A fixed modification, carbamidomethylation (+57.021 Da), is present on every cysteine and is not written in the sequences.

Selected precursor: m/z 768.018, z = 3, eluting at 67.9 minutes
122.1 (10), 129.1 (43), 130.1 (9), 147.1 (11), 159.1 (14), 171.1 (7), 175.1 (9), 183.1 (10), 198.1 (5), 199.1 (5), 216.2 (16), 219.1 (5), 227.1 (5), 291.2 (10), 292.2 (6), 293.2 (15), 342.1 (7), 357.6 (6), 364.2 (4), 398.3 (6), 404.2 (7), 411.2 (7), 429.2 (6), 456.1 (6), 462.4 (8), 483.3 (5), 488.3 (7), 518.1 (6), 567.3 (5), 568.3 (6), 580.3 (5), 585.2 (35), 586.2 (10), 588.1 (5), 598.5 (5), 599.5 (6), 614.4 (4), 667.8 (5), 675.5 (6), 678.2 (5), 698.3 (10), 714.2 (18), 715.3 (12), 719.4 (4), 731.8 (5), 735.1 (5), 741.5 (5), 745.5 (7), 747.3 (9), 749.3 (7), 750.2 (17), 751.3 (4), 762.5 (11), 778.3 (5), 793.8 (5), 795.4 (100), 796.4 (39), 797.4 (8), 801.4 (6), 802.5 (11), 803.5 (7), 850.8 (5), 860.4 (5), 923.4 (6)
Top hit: WSDRSDEDDWSKPLPPSER
Confidence: secure, 99%
Modified residues: none | Monoisotopic mass: 2301.0298 Da | Matched intensity: 41% | Bonds covered: 8 of 18 | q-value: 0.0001 | Source protein: ATP-dependent RNA helicase DDX3Y (Ddx3y, Q62095) | Organism: Mus musculus | Precursor neutral mass: 2301.032 Da | Order not shown by the fragments: W1-D6, D8-S11, P16-E18
Peak assignments:
y7 795.4
y7 13C 796.4
y5 585.2
y12²⁺ 714.2
y5²⁺ 293.2
imm(W) 159.1
y6 698.3
y5 13C 586.2
b6 747.3
y1 175.1
y4 488.3
y8 923.4

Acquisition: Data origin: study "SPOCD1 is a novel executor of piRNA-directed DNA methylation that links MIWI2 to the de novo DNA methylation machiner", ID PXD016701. The sample originates from Mus musculus. Sample conditions: material: foetal testis; time: embryonic day 16.5; genotype: Spocd1 HA-tagged (Spocd1HA/+); treatment: benzonase; extract: anti-HA immunoprecipitation. Protein digestion was performed with trypsin. Fragmentation by HCD; spectra measured on Orbitrap Fusion Lumos. The fragment scans are low resolution (about ±0.5 m/z).